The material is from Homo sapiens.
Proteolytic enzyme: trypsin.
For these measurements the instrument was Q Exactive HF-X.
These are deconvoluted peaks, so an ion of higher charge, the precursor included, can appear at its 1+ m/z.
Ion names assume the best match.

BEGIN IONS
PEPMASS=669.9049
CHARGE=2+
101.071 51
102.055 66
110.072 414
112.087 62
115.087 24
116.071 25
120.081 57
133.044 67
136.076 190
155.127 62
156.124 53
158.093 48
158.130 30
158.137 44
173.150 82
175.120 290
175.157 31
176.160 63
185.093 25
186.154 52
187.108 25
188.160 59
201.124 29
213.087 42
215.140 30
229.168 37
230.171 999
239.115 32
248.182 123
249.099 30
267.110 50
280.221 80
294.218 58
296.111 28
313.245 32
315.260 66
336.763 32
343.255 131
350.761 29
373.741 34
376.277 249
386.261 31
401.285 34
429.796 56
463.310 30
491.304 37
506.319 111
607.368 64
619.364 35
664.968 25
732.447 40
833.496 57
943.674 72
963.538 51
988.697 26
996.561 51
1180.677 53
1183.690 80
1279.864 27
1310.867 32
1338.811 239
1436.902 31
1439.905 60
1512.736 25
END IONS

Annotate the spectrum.
376.277: y1, 491.304: y2, 619.364: y3, 732.447: y4, 833.496: y5, 996.561: y6, 343.255: b1, 506.319: b2, 607.368: b3, 963.538: b6, 315.260: a1, 1338.811: prec, 101.071: Imm-Q, 136.076: Imm-Y, 230.171: cleaved tag

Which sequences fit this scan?
[+229.1629]-LYTLQDK[+229.1629]
Confidence: 0.99
Not ruled out: nothing close

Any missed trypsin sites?
It has none.